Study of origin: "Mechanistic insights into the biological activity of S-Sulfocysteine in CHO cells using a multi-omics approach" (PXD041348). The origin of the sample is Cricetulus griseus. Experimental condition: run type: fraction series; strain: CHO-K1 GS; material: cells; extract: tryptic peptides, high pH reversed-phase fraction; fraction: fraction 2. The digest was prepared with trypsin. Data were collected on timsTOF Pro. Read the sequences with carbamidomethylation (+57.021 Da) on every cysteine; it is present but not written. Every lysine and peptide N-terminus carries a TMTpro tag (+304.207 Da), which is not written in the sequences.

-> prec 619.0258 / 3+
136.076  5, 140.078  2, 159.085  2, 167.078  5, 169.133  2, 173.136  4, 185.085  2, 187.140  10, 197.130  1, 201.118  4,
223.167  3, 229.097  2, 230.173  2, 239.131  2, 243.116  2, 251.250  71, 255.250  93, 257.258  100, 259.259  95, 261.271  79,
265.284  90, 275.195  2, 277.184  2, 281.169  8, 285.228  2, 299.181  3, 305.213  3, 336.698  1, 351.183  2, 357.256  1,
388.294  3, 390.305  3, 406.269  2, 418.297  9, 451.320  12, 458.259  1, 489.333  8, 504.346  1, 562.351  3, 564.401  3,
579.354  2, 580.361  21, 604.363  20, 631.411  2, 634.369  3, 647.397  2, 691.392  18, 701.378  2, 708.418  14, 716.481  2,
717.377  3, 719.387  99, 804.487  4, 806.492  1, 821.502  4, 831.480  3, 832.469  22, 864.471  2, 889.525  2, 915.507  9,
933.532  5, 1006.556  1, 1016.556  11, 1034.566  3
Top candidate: LADDLTTLQEK (confidence 99%)
Monoisotopic mass: 1854.0595 Da
Precursor error: -2.1 ppm
Intensity explained: 29%
Backbone bonds with an ion: 9 of 10
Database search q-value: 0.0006
Precursor neutral mass: 1854.056 Da
Order not fixed by the main ion series: none
Marked peaks: 451.320 y1, 580.361 y2, 708.418 y3, 821.502 y4, 418.297 b1, 489.333 b2, 604.363 b3, 719.387 b4, 832.469 b5, 1034.566 b7, 562.351 y2-H2O, 691.392 y3-NH3, 701.378 b4-H2O, 915.507 b6-H2O, 1016.556 b7-H2O, 390.305 a1, 305.213 cleaved tag